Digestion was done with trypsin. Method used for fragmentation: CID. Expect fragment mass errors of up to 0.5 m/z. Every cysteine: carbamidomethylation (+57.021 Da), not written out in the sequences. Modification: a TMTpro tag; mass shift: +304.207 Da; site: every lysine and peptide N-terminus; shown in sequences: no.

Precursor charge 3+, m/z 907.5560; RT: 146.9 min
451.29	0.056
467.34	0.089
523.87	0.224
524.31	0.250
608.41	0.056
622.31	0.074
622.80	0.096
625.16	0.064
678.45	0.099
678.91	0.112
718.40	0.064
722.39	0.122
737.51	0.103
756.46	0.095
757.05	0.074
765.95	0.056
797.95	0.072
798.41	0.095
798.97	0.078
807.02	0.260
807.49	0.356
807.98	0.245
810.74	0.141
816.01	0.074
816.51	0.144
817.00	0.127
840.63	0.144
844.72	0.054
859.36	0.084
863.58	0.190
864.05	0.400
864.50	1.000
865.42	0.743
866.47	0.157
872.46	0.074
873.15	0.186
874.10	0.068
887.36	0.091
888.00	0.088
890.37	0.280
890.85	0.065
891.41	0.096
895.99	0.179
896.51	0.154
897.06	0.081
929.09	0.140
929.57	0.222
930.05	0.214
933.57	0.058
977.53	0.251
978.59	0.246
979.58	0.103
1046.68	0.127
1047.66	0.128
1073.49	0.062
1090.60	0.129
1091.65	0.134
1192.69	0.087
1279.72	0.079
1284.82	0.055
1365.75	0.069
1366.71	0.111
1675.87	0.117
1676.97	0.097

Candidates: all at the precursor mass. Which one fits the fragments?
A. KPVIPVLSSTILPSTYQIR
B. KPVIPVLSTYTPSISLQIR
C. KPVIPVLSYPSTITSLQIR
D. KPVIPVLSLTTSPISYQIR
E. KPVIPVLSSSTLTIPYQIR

Option A.

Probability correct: 99%
Peak identities:
467.34 → b3++
524.31 → b4++
622.31 → b6++
678.91 → b7++
737.51 → b1
756.46 → b9-H2O++
765.95 → b9++
807.02 → b10-H2O++
816.01 → b10++
863.58 → b11-H2O++
864.50 → y7
872.46 → b11++
929.57 → b12++
933.57 → b3
977.53 → y8
1046.68 → b4
1073.49 → y9-NH3
1090.60 → y9
1365.75 → y12